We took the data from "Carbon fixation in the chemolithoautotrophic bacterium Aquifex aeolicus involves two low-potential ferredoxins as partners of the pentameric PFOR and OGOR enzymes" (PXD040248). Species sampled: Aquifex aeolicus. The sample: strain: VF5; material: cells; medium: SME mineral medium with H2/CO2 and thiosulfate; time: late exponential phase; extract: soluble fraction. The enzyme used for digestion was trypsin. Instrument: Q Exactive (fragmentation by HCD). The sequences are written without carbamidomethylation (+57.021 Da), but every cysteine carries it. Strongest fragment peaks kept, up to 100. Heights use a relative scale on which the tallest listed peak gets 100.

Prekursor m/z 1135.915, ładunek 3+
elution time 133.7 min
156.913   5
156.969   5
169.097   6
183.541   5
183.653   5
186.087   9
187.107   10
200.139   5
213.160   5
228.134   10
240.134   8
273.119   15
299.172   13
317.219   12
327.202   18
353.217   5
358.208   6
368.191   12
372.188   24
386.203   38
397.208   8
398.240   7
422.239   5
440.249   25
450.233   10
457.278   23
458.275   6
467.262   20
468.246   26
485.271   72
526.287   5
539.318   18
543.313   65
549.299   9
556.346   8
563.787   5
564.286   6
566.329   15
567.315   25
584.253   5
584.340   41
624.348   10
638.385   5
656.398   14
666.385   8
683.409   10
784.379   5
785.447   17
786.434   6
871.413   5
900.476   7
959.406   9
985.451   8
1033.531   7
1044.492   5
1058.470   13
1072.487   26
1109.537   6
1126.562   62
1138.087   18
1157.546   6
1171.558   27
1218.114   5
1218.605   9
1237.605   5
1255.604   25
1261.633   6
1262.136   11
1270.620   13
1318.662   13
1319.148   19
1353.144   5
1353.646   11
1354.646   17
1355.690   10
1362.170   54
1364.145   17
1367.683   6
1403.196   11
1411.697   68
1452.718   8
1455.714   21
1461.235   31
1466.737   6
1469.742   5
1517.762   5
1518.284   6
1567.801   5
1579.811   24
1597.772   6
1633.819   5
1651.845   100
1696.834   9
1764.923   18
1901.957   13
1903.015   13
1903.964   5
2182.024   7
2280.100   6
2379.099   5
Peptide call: VSANLVVSNSCPLYHLPVTVEPEDELPEGLK
Estimated confidence: almost certain
Mods: only the fixed ones | Monoisotopic mass: 3404.7174 Da | Share of listed intensity explained: 72% | Protein match: 5-methyltetrahydropteroyltriglutamate--homocysteine methyltransferase (metE, O67606) | Protein positions: 318-348 | Precursor neutral mass: 3404.723 Da | Residues whose order the peaks leave open: V1-S2, A3-N4, P12-H15, P17-V18, T19-V20, P22-E23, P27-E28, G29-K31
What each peak is: 1651.845 [y15+]; 485.271 [b5+]; 1411.697 [y25++]; 543.313 [y5+]; 1126.562 [y10+]; 1362.170 [y24++]; 584.340 [b6+]; 386.203 [internal SANL]; 1461.235 [y26++]; 468.246 [b5-NH3+]; 567.315 [b6-NH3+]; 1255.604 [y11+]; 372.188 [b4+]; 457.278 [a5+]; 1455.714 [y13+]; 467.262 [b5-H2O+]; 1764.923 [y16+]; 327.202 [internal NLV]; 1138.087 [y20++]; 785.447 [y7+]; 566.329 [b6-H2O+]; 273.119 [internal SAN]; 656.398 [y6+]; 299.172 [internal ANL]; 1318.662 [y23++]; 317.219 [y3+]; 1403.196 [y25-NH3++]; 1353.646 [y24-NH3++]; 1262.136 [y22++ iso1]; 187.107 [b2+]; 683.409 [b7+]; 228.134 [internal NL]; 624.348 [internal PLYHL]; 186.087 [internal AN]; 1218.605 [y21++ iso1]; 397.208 [internal LPEG]; 666.385 [b7-NH3+]; 240.134 [b3-H2O+]; 1452.718 [y26-NH3++]; 556.346 [a6+]; 900.476 [y8+]; 398.240 [internal ANLV]; 564.286 [y10++ iso1]; 169.097 [b2-H2O+]; 1109.537 [y10-NH3+]; 1261.633 [y22++]; 1517.762 [y27++]; 1633.819 [y15-H2O+]; 1237.605 [y11-H2O+]; 1353.144 [y24-H2O++]; 1218.114 [y21++]; 213.160 [internal LV]; 638.385 [y6-H2O+]; 584.253 [internal PEDEL]; 563.787 [y10++]; 200.139 [internal NL-CO]; 526.287 [y5-NH3+]